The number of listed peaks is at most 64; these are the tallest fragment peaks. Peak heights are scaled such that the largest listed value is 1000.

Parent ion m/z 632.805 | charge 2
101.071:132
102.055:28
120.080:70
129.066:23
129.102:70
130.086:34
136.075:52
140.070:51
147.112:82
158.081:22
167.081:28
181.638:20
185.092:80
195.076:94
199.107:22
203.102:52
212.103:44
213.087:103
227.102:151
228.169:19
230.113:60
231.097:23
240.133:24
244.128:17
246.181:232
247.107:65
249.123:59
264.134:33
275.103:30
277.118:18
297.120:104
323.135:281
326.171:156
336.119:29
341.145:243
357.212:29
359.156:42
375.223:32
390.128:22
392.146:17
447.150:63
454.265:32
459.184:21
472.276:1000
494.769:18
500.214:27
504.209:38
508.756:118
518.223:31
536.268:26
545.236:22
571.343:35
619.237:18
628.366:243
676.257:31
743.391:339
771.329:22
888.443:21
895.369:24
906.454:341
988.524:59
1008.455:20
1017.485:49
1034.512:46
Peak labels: 101.071 -> imm Q; 102.055 -> a1; 129.102 -> y1-18; 130.086 -> y1-17; 136.075 -> imm Y; 147.112 -> y1; 199.107 -> internal PE-28; 203.102 -> a2; 212.103 -> internal TQ-18; 213.087 -> b2-18; 227.102 -> internal PE; 228.169 -> y2-18; 230.113 -> internal TQ; 231.097 -> b2; 246.181 -> y2; 326.171 -> internal VPE; 336.119 -> internal YDG; 341.145 -> b3-18; 357.212 -> y3-18; 359.156 -> b3; 375.223 -> y3; 454.265 -> y4-18; 472.276 -> y4; 504.209 -> b4-18; 508.756 -> y9-18(2+); 571.343 -> y5; 619.237 -> b5-18; 628.366 -> y6; 676.257 -> b6-18; 743.391 -> y7; 888.443 -> y8-18; 906.454 -> y8; 1017.485 -> y9-17; 1034.512 -> y9
Call: ETQYDGVPEVK (prob. 0.99)
Modifications: none
Theoretical neutral mass: 1263.5983 Da
Cleavages seen: 9 of 10
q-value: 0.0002
Stretches of unproven order: E1-T2

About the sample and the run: Origin (species): Arabidopsis thaliana. Experimental condition: genotype: DCS3 overexpression (HA tag); treatment: immunoprecipitation bait DCS3 (HA tag). Proteins were digested with trypsin. Setup: Orbitrap Fusion, HCD.